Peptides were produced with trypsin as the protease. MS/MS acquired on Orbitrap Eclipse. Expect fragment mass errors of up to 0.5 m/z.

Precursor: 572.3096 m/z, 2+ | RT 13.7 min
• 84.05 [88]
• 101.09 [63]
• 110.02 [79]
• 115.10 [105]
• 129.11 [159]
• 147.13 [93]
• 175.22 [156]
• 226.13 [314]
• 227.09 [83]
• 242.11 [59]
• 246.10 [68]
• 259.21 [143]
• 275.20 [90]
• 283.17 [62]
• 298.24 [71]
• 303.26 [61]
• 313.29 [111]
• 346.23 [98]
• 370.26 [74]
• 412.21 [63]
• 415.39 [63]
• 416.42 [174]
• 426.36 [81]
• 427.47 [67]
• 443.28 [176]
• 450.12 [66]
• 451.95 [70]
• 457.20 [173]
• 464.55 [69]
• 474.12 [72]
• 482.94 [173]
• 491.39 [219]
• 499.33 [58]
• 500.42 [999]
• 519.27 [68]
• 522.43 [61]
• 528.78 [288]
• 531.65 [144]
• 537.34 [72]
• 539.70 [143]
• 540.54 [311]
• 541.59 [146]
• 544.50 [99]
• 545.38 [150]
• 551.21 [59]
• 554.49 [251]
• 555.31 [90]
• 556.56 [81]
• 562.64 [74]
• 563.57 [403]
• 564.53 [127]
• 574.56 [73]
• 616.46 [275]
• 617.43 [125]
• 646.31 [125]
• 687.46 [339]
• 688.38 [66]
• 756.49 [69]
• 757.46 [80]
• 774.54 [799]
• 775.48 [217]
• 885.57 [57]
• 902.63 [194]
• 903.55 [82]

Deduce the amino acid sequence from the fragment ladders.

The 2+ precursor ion, m/z 572.3096, has neutral mass 1142.605 Da.

y series from the C-terminal end, starting value H2O + H+ (19.018):
y1 147.13: +128.11 = K/Q
y2 303.26: +156.13 = R
y3 416.42: +113.16 = L/I
y4 545.38: +128.96 = E
y5 616.46: +71.08 = A
y6 687.46: +71.00 = A
y7 774.54: +87.08 = S
y8 902.63: +128.09 = K/Q
Step from the last y ion to MH+: 240.98 = a gap consistent with K/Q + L/I

Reading the b ions from the N-terminus, with a proton (1.007) as the start:
b? 242.11: +241.10 = a gap consistent with K/Q + L/I
b? 370.26: +128.15 = K/Q
b? 457.20: +86.94 = S

Putting the steps together: [241.10](K/Q)SAAELR(K/Q). This is not a full sequence. Any L could be I.

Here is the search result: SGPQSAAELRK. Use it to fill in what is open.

The gap of 241.10 is SGP, calculated 241.106.
Its calculated mass is 1142.604 Da, and the precursor gives 1142.605.

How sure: 99%
Ions assigned: 129.11 -> y1-H2O | 147.13 -> y1 | 242.11 -> b3 | 303.26 -> y2 | 370.26 -> b4 | 416.42 -> y3 | 451.95 -> y8^2 | 457.20 -> b5 | 499.33 -> b10^2 | 500.42 -> y9^2 | 528.78 -> y10^2 | 545.38 -> y4 | 563.57 -> prec-H2O^2 | 616.46 -> y5 | 617.43 -> y5 M+1 | 687.46 -> y6 | 688.38 -> y6 M+1 | 756.49 -> y7-H2O | 757.46 -> y7-NH3 | 774.54 -> y7 | 775.48 -> y7 M+1 | 885.57 -> y8-NH3 | 902.63 -> y8 | 903.55 -> y8 M+1